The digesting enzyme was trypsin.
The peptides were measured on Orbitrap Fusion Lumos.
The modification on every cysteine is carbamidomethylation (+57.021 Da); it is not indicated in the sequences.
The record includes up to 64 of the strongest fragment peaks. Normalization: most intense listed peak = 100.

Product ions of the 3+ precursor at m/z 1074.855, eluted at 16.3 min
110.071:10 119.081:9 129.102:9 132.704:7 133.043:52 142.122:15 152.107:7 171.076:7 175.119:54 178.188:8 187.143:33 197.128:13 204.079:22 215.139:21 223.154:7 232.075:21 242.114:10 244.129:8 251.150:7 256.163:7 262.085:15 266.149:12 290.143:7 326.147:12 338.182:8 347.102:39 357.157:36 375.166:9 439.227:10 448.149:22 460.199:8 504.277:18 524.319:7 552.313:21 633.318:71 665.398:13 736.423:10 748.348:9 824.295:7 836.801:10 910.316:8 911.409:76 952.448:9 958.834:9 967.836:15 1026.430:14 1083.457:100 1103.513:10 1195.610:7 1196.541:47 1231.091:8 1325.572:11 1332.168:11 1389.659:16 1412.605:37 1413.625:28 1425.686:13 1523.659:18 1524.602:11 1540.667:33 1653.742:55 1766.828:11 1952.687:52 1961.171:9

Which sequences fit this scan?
{"LTCADTTAALLTSHLLQSEIGDYDETLDR": "99%"}

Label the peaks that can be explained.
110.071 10 immonium H
119.081 9 n/a
129.102 9 n/a
132.704 7 n/a
133.043 52 immonium C(cam)
142.122 15 n/a
152.107 7 n/a
171.076 7 n/a
175.119 54 y(1)
178.188 8 n/a
187.143 33 a(2)
197.128 13 b(2)-H2O
204.079 22 int CA-CO
215.139 21 b(2)
223.154 7 int HL-CO
232.075 21 int CA
242.114 10 n/a
244.129 8 y(4)-NH3++
251.150 7 int HL
256.163 7 int AAL
262.085 15 int TC
266.149 12 n/a
290.143 7 y(2)
326.147 12 int TSH
338.182 8 int SHL
347.102 39 int CAD
357.157 36 b(3)-H2O
375.166 9 b(3)
439.227 10 int LTSH
448.149 22 int TCAD
460.199 8 n/a
504.277 18 y(4)
524.319 7 n/a
552.313 21 n/a
633.318 71 y(5)
665.398 13 n/a
736.423 10 n/a
748.348 9 y(6)
824.295 7 n/a
836.801 10 n/a
910.316 8 n/a
911.409 76 y(7)
952.448 9 y(16)++
958.834 9 n/a
967.836 15 n/a
1026.430 14 y(8)
1083.457 100 y(9)
1103.513 10 n/a
1195.610 7 n/a
1196.541 47 y(10)
1231.091 8 n/a
1325.572 11 y(11)
1332.168 11 n/a
1389.659 16 n/a
1412.605 37 y(12)
1413.625 28 n/a
1425.686 13 n/a
1523.659 18 y(13)-NH3
1524.602 11 n/a
1540.667 33 y(13)
1653.742 55 y(14)
1766.828 11 y(15)
1952.687 52 n/a
1961.171 9 n/a

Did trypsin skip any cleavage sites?
Missed sites: 0.